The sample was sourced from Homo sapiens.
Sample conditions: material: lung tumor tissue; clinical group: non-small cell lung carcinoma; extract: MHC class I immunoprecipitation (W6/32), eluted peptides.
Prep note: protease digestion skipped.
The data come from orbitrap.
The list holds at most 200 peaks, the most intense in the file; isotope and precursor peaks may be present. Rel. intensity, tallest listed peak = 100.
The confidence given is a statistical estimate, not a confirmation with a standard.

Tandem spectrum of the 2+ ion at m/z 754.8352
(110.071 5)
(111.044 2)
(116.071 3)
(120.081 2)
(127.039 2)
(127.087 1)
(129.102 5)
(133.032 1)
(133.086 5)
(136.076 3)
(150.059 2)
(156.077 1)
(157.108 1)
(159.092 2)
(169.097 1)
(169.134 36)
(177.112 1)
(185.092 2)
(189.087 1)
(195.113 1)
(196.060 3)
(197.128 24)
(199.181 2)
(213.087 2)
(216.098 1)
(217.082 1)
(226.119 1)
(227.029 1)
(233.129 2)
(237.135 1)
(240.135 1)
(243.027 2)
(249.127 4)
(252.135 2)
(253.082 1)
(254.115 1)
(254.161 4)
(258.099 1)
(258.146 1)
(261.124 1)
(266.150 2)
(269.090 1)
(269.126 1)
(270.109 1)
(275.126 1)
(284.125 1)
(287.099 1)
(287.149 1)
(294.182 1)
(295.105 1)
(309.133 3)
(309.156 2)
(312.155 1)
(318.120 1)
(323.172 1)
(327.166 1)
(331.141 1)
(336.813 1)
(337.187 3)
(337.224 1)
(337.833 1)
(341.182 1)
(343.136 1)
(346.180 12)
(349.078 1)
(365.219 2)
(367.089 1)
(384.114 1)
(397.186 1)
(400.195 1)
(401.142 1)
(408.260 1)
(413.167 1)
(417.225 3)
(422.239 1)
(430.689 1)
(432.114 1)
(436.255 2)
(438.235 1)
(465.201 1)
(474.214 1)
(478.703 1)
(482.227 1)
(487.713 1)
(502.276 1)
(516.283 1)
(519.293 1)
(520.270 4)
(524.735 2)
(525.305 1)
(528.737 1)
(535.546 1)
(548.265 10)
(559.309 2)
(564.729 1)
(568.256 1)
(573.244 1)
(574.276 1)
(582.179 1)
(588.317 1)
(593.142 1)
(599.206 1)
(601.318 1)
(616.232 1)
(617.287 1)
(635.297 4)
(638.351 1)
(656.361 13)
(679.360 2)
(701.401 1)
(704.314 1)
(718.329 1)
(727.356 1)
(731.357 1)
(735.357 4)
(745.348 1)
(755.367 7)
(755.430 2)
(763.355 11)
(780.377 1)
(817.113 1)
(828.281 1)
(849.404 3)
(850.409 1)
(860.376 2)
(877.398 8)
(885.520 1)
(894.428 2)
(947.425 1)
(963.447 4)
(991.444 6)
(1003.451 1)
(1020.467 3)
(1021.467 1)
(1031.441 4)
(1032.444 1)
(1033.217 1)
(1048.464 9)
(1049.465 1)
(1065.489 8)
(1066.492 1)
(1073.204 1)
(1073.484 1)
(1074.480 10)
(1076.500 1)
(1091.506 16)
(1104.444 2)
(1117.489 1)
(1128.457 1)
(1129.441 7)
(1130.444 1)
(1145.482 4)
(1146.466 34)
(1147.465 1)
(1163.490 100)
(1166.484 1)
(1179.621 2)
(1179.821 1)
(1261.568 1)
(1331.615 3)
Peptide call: unknown
Observed mass: 1507.656 Da